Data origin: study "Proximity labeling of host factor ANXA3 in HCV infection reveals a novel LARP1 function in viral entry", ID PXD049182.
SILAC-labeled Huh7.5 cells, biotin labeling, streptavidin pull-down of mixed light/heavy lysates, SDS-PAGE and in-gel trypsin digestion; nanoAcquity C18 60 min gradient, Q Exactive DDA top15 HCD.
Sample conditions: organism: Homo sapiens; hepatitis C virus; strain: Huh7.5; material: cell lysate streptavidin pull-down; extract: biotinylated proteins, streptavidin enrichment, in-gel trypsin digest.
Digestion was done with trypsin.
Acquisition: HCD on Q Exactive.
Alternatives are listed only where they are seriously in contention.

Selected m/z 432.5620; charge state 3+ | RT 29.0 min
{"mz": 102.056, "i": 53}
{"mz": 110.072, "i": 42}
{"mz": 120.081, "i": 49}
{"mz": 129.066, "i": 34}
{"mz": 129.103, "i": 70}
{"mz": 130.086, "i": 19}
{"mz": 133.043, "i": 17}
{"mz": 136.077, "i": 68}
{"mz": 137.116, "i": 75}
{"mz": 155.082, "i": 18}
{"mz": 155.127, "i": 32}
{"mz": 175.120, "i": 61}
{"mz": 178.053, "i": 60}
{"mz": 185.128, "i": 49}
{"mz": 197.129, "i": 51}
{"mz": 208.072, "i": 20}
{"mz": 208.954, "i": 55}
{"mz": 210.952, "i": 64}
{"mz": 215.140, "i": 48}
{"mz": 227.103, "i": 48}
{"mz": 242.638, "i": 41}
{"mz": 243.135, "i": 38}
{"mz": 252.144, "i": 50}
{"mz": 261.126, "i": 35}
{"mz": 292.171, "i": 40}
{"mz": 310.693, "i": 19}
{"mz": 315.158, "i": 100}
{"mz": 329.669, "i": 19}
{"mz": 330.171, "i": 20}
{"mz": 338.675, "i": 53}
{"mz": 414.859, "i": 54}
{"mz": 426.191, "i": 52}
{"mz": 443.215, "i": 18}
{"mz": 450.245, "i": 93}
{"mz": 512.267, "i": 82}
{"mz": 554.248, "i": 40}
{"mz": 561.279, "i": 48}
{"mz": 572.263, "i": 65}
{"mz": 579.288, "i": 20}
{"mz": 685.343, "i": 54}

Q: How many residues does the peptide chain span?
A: Length: 10 residues.

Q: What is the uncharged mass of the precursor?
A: It comes to 1294.664 Da, via (m/z − 1.00728) × 3.

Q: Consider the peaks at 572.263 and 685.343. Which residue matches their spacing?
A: Spacing 113.080 -> leucine or isoleucine (L/I), residue mass 113.084.

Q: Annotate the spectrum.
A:
y(1) +K(+8.01)	155.127
y(2) +C(+57.02)	315.158
y(3) +Q	443.215
y(4) +E	572.263
y(5) +I	685.343
b(2) +DK(+8.01)	252.144
b(4) +M(+15.99)L	512.267
y(1)-H2O	137.116
y(3)-NH3	426.191
y(4)-H2O	554.248
E immonium	102.056
C(cam) immonium	133.043

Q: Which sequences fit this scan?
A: DK(+8.01)M(+15.99)LVIEQC(+57.02)K(+8.01) [very strong, 99%]

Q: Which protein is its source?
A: T-complex protein 1 subunit epsilon (CCT5, P48643, Homo sapiens), residues 369 to 378.